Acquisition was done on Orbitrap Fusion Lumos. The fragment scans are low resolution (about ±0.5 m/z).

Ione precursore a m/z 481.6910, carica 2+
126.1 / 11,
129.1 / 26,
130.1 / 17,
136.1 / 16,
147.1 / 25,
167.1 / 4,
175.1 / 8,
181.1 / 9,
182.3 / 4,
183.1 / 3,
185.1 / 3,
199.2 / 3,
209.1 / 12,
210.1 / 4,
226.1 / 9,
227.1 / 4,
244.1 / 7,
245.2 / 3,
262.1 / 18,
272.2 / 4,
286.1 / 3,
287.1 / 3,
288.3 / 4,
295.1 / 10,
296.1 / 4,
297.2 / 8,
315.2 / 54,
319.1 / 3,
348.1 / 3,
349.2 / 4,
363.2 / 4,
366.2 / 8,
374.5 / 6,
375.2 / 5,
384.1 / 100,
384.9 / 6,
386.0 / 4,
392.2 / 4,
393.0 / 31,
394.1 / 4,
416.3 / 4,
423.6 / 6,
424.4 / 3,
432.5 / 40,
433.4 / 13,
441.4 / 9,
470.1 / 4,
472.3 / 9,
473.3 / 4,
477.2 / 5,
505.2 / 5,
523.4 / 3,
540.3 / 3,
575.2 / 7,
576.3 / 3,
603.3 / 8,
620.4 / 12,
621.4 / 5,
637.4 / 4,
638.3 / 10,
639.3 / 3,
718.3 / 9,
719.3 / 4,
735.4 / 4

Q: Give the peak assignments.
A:
mz,ion
147.1,y1 +K
226.1,b2 +QP
129.1,y1-H2O
209.1,b2-NH3
366.2,b4-H3PO4
575.2,b5-NH3
718.3,b7-H3PO4
432.5,p-H3PO4^2
576.3,b5-NH3 iso1

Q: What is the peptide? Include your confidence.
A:
1. QPAS(+79.97)KGS(+79.97)K, 0.95